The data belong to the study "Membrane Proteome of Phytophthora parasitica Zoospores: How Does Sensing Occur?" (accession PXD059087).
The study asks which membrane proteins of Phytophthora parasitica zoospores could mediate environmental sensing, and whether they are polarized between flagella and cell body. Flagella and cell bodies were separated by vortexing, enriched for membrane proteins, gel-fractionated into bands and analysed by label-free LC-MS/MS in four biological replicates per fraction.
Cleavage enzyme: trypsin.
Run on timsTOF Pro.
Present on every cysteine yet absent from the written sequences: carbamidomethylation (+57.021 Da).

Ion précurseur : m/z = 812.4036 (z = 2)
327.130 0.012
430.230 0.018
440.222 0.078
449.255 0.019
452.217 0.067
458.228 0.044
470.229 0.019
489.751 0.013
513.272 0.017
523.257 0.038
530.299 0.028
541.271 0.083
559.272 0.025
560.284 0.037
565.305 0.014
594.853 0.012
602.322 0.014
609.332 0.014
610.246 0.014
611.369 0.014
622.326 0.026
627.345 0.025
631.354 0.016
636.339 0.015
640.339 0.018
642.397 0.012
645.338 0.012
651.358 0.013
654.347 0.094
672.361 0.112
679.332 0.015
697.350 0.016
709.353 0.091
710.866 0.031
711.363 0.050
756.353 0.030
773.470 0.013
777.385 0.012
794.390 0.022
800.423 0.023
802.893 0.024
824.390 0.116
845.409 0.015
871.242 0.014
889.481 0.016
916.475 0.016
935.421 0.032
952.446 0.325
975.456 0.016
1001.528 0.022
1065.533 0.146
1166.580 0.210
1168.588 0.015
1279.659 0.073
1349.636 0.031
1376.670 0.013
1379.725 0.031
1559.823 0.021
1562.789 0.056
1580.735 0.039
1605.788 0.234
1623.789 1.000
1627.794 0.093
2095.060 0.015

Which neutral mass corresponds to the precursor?
1622.793 Da [(m/z − 1.00728) × 2].

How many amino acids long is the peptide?
The peptide has 16 residues.

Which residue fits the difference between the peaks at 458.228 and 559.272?
The gap is 101.044, which matches threonine (T), residue mass 101.048.

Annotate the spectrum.
452.217: y4; 565.305: y5; 622.326: y6; 709.353: y7; 824.390: y8; 952.446: y9; 1065.533: y10; 1166.580: y11; 1279.659: y12; 640.339: y12^2+; 458.228: b5; 559.272: b6; 672.361: b7; 800.423: b8; 935.421: y9-NH3; 1001.528: y10-CH4SO; 710.866: y14-NH3^2+; 327.130: b4-H2O; 440.222: b5-H2O; 541.271: b6-H2O; 654.347: b7-H2O; 430.230: a5; 711.363: y14-NH3^2+ M+1

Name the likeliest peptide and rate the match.
AN[Deamidated]GTLTIQDSGIGM[Oxidation]TK [0.95]